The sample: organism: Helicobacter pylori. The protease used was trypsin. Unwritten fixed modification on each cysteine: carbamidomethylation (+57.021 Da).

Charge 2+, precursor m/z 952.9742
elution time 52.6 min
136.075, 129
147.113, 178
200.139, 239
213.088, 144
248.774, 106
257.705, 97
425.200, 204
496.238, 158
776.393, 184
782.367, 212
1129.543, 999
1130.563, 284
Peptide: AKYDANITFVSQAAYDK
Certainty: 0.90
Modifications: none
Formula: C86H129N21O28
Mass error: +1.2 ppm
From protein: Urease subunit beta (ureB, P69996)
Residues: 485-501
Order taken from the database: A1-K2, Y3-I7, T8-V10, S11-A13, Y15-D16
Peak assignments:
136.075, 129 imm(Y)
147.113, 178 y1
200.139, 239 b2
213.088, 144 ?
248.774, 106 ?
257.705, 97 ?
425.200, 204 y3
496.238, 158 y4
776.393, 184 b7
782.367, 212 y7
1129.543, 999 y10
1130.563, 284 ?